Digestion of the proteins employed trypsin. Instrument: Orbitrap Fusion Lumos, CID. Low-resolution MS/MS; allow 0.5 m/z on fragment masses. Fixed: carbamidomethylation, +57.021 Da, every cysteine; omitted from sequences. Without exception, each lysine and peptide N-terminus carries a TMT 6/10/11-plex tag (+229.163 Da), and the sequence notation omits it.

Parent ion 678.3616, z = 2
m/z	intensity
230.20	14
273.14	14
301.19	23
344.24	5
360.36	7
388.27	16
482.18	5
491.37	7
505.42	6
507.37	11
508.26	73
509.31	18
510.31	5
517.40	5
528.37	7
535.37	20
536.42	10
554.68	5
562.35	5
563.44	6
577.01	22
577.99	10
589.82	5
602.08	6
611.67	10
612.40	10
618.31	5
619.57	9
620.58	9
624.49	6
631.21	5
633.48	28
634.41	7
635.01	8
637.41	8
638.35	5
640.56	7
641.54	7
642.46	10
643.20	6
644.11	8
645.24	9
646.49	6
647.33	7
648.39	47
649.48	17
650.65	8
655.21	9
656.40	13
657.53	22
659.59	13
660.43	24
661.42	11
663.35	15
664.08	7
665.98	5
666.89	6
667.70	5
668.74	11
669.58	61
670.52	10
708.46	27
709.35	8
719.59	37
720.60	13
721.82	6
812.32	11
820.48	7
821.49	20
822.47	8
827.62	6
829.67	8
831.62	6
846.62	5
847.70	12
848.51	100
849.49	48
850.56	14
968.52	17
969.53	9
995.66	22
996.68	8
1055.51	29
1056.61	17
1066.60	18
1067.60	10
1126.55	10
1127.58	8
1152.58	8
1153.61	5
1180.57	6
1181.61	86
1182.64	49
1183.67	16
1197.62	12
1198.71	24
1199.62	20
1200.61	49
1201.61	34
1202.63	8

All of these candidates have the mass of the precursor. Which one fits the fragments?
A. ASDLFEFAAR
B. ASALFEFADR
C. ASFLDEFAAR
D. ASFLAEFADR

D - ASFLAEFADR. Count the b and y ions that match: 6 for A, 12 for B, 10 for C and 16 for D.

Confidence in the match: 99%
Peak identities:
  508.26 y4
  637.41 y5
  708.46 y6
  821.49 y7
  968.52 y8
  1055.51 y9
  528.37 y9++
  301.19 b1
  388.27 b2
  535.37 b3
  648.39 b4
  719.59 b5
  848.51 b6
  995.66 b7
  1066.60 b8
  1181.61 b9
  344.24 y3-NH3
  517.40 b3-H2O
  360.36 a2
  507.37 a3
  820.48 a6
  273.14 y2-NH3 or a1
  669.58 p-H2O++
  509.31 y4 iso1
  649.48 b4 iso1
  709.35 y6 iso1
  720.60 b5 iso1
  822.47 y7 iso1
  849.49 b6 iso1
  969.53 y8 iso1
  996.68 b7 iso1
  1056.61 y9 iso1
  1067.60 b8 iso1
  1182.64 b9 iso1